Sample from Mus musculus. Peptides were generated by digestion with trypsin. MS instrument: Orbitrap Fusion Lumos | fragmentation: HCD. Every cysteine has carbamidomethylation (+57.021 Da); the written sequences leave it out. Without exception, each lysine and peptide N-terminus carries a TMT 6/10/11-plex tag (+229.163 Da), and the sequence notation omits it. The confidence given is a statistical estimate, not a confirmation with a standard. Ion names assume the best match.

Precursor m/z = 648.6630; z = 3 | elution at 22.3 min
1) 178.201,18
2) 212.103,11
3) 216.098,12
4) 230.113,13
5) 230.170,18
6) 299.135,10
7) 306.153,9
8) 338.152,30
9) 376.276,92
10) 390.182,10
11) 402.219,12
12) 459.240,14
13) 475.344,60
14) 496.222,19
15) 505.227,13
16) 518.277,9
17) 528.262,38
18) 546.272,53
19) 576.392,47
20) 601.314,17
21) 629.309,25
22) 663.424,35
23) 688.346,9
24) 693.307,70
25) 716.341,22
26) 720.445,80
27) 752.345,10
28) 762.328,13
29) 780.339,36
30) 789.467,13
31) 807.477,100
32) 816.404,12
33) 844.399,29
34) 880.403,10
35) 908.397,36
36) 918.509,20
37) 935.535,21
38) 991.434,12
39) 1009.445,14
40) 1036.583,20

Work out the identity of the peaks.
y(6) 807.477
y(1) 376.276
y(5) 720.445
b(5) 693.307
y(2) 475.344
b(4) 546.272
y(3) 576.392
b(4)-H2O 528.262
b(7) 908.397
b(6) 780.339
y(4) 663.424
b(7)-CH4SO 844.399
b(5)-CH4SO 629.309
b(6)-CH4SO 716.341
y(7) 935.535
y(8) 1036.583
y(7)-NH3 918.509
intact tag 230.170
b(8) 1009.445
b(3) 459.240
y(6)-H2O 789.467
internal-QT 230.113
b(6)-H2O 762.328
b(2) 402.219
b(8)-H2O 991.434
internal-SQ 216.098
internal-QT-H2O 212.103
a(6) 752.345
a(7) 880.403
a(4) 518.277

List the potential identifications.
1. GDGSM[Oxidation]SQTQSGSTVK [0.99]